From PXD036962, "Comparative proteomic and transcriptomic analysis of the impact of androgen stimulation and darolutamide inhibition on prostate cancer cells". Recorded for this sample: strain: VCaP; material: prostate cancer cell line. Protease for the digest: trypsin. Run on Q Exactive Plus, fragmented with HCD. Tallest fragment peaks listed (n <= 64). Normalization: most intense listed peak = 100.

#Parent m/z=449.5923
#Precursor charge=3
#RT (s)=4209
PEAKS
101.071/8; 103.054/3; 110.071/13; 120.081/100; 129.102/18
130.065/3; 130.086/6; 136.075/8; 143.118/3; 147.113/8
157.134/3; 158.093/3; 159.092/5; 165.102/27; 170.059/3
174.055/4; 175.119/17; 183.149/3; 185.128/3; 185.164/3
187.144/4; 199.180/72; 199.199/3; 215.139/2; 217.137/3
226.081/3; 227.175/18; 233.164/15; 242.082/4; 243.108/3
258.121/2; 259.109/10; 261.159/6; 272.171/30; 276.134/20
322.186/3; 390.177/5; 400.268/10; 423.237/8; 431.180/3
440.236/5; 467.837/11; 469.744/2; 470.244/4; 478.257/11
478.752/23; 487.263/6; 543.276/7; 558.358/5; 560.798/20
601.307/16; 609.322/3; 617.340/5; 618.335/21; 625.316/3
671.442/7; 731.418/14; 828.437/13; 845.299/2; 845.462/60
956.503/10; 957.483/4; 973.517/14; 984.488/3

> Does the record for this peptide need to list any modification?
Yes. To be listed: dioxidation on W7.

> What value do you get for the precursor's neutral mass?
From (m/z − 1.00728) × 3 we get 1345.755 Da.

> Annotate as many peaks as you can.
175.12  y1 +R
272.17  y2 +P
400.27  y3 +K
618.34  y4 +W[+31.9898]
731.42  y5 +L
845.46  y6 +N
423.24  y6(2+)
973.52  y7 +Q
487.26  y7(2+)
560.80  y8(2+) +F
617.34  y9(2+) +L
227.18  b2 +LL
158.09  y1-NH3
601.31  y4-NH3
828.44  y6-NH3
956.50  y7-NH3
478.75  y7-NH3(2+)
199.18  a2
233.16  LF-CO internal
243.11  QN internal
261.16  LF internal
276.13  FQ internal
390.18  FQN internal
101.07  imm Q
120.08  imm F
159.09  imm W

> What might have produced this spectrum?
LLFQNLW[+31.9898]KPR 90%

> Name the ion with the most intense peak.
The annotation at m/z 120.081 is imm F, which stands for the immonium ion of phenylalanine.

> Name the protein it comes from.
Eukaryotic translation initiation factor 4E type 2 (EIF4E2, O60573), residues 232 to 241.